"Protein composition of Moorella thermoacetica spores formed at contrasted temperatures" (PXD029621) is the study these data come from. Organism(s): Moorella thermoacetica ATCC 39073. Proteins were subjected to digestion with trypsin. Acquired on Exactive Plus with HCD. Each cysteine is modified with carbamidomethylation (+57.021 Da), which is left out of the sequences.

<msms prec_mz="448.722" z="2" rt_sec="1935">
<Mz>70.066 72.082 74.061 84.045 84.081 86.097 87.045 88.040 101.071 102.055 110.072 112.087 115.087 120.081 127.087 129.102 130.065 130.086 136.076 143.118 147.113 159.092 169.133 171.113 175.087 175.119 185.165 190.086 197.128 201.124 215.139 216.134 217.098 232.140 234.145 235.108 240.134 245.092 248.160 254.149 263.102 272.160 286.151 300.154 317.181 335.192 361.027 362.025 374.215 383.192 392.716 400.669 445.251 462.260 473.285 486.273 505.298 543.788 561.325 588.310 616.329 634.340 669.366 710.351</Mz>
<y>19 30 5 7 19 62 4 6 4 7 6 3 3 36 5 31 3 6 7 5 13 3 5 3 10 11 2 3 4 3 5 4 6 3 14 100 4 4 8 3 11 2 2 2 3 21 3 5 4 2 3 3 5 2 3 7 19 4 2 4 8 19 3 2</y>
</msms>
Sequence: DFEGITSK
Reliability: 0.99
Chemical formula: C39H61N9O15
Share of listed intensity explained: 68%
Cleavages seen: 5 of 7
Precursor neutral mass: 895.429 Da
Stretches of unproven order: D1-F2, G4-I5
Explained peaks:
- T immonium, 74.061
- E-H2O immonium, 84.045
- K-NH3 immonium, 84.081
- L/I immonium, 86.097
- a1, 88.040
- E immonium, 102.055
- F immonium, 120.081
- y1-H2O, 129.102
- y1-NH3, 130.086
- internal GI-CO, 143.118
- y1, 147.113
- internal GI, 171.113
- internal IT-H2O, 197.128
- internal IT, 215.139
- y2-H2O, 216.134
- y2, 234.145
- a2, 235.108
- b2-H2O, 245.092
- internal GIT-H2O, 254.149
- b2, 263.102
- internal GIT, 272.160
- internal EGI, 300.154
- y3-H2O, 317.181
- y3, 335.192
- y5, 505.298
- y6-H2O, 616.329
- y6, 634.340